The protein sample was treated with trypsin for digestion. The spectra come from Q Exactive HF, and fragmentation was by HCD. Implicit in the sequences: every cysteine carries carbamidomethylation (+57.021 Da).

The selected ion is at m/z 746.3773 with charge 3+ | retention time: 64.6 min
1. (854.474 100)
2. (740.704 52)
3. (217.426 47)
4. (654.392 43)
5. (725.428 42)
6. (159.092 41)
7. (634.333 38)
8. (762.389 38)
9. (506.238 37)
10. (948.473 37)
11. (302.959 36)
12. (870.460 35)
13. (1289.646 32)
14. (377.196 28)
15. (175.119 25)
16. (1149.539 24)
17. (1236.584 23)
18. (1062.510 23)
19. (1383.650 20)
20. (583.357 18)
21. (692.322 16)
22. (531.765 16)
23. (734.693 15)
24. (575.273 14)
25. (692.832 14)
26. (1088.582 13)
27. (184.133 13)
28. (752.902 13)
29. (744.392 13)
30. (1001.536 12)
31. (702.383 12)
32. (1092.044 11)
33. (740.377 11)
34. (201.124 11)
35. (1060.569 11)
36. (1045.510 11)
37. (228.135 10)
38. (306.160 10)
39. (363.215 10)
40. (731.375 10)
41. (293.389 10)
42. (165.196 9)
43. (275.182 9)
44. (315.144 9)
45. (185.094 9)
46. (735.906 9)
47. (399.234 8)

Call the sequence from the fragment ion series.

Precursor: m/z 746.3773; charge: 3+; neutral mass: 2236.110 Da.

y series, C-terminal end first, starting from the mass of water plus a proton (19.018):
y1 175.119: +156.101 = R
y2 306.160: +131.041 = M
y3 377.196: +71.036 = A
y4 506.238: +129.042 = E
y5 634.333: +128.095 = K
y6 762.389: +128.056 = Q
y7 948.473: +186.084 = W
y8 1062.510: +114.037 = N
y9 1149.539: +87.029 = S
y10 1236.584: +87.045 = S
y11 1383.650: +147.066 = F
Last y -> MH+ (whole peptide): 853.47 = a gap (residues unknown)

From a start of one proton (1.007), the b ions read from the N-terminal end:
b? 399.234: +398.227 = a gap (residues unknown)
b? 583.357: +184.123 = a gap consistent with A + L/I
b? 654.392: +71.035 = A
b? 725.428: +71.036 = A
b? 854.474: +129.046 = E
b? 1001.536: +147.062 = F
b? 1088.582: +87.046 = S
b? 1289.646: +201.064 = a gap consistent with N + S

From these steps alone: <398.227><184.123>AAEFSSNWQKEAMR.

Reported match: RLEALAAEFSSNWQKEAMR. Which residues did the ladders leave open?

The gap of 398.227 is RLE, calculated 398.228.
The gap of 184.123 is AL, calculated 184.121.
Calculated mass 2236.106 Da; observed 2236.110 Da.

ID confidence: very high
Peak assignments:
* 175.119 = y1
* 306.160 = y2
* 377.196 = y3
* 506.238 = y4
* 634.333 = y5
* 762.389 = y6
* 948.473 = y7
* 1062.510 = y8
* 531.765 = y8²⁺
* 1149.539 = y9
* 575.273 = y9²⁺
* 1236.584 = y10
* 1383.650 = y11
* 692.322 = y11²⁺
* 399.234 = b3
* 583.357 = b5
* 654.392 = b6
* 725.428 = b7
* 363.215 = b7²⁺
* 854.474 = b8
* 1001.536 = b9
* 1088.582 = b10
* 1289.646 = b12
* 744.392 = y6-H2O
* 740.377 = precursor-H2O³⁺
* 740.704 = precursor-NH3³⁺
* 315.144 = internal WQ
* 159.092 = immonium W